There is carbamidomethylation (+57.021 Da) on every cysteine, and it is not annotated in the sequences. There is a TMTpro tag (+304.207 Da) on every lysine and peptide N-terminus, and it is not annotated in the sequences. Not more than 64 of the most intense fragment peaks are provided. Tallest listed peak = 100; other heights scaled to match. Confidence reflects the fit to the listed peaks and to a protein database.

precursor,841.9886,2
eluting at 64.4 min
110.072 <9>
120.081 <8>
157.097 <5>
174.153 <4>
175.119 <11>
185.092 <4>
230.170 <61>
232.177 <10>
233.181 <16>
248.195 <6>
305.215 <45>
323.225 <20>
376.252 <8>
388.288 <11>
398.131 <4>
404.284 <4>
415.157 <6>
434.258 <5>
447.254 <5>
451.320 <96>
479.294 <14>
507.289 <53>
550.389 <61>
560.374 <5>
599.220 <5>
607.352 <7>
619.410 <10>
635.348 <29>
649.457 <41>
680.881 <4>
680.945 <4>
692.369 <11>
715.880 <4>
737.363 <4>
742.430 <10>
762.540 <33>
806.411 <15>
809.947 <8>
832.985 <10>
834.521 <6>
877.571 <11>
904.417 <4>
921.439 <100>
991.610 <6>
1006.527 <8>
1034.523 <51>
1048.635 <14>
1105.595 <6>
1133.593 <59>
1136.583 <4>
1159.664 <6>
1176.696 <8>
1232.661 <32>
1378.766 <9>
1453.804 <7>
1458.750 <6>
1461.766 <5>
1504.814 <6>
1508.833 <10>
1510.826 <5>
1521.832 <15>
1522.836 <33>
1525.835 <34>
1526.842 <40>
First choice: W[+15.9949]QGNDIVVK
Match confidence: 90%
Molecular formula: C64[13C]14H125N15[15N]4O21; Theoretical neutral mass: 1681.9649 Da; Precursor error: -1.3 ppm; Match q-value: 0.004; Protein match: Scaffold protein ILK (ILK, Q13418); Residues: 212-220; Measured neutral mass: 1681.963 Da; Stretches of unproven order: none
Fragment ions:
| m/z | ion |
|---|---|
| 451.320 | y1 |
| 550.389 | y2 |
| 649.457 | y3 |
| 762.540 | y4 |
| 877.571 | y5 |
| 991.610 | y6 |
| 1048.635 | y7 |
| 1176.696 | y8 |
| 507.289 | b1 |
| 635.348 | b2 |
| 692.369 | b3 |
| 806.411 | b4 |
| 921.439 | b5 |
| 1034.523 | b6 |
| 1133.593 | b7 |
| 1232.661 | b8 |
| 1159.664 | y8-NH3 |
| 904.417 | b5-NH3 |
| 479.294 | a1 |
| 607.352 | a2 |
| 1006.527 | a6 |
| 1105.595 | a7 |
| 832.985 | prec-H2O²⁺ |
| 415.157 | internal QGND |
| 305.215 | tag ion |

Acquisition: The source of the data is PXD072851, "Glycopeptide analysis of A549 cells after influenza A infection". Recorded for this sample: organism: Homo sapiens; influenza A virus; strain: A549; material: cells; fraction: F14. Proteolysis was carried out with trypsin. Spectra were acquired by HCD fragmentation.